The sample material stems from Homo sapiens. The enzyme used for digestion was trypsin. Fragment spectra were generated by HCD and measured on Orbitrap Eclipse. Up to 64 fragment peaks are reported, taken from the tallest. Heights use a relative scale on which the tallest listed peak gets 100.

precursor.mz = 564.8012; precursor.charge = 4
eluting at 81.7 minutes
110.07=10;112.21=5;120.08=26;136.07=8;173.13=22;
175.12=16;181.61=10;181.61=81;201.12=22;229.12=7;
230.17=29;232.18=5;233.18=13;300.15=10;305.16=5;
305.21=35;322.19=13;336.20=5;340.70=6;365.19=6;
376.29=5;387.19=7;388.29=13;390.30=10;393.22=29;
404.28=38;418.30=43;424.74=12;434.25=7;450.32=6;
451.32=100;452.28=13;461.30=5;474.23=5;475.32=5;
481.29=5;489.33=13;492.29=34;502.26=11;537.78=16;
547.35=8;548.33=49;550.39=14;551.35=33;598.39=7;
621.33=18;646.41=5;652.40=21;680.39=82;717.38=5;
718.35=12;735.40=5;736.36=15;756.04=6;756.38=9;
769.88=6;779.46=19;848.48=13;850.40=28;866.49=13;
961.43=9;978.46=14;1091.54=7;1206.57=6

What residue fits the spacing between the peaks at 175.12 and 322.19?
The gap comes to 147.07. The residue that fits is phenylalanine (F), residue mass 147.07.

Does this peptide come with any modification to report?
Yes. Modification list: a TMTpro tag on the N-terminus.

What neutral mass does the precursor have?
In daltons, 2255.176, from (m/z − 1.00728) × 4.

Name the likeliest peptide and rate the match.
#1 [+304.2071]-VFEVSLADLQNDEVAFR [99%]

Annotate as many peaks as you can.
175.12 (y1) | 322.19 (y2) | 393.22 (y3) | 492.29 (y4) | 621.33 (y5) | 736.36 (y6) | 850.40 (y7) | 978.46 (y8) | 1091.54 (y9) | 1206.57 (y10) | 404.28 (b1) | 551.35 (b2) | 680.39 (b3) | 779.46 (b4) | 866.49 (b5) | 305.16 (y2-NH3) | 718.35 (y6-H2O) | 961.43 (y8-NH3) | 848.48 (b5-H2O) | 376.29 (a1) | 652.40 (a3) | 173.13 (SL-CO internal) | 201.12 (SL internal) | 229.12 (EV internal) | 300.15 (LAD internal) | 387.19 (SLAD internal) | 120.08 (imm. F) | 305.21 (intact tag)

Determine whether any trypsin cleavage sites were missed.
Count: 0.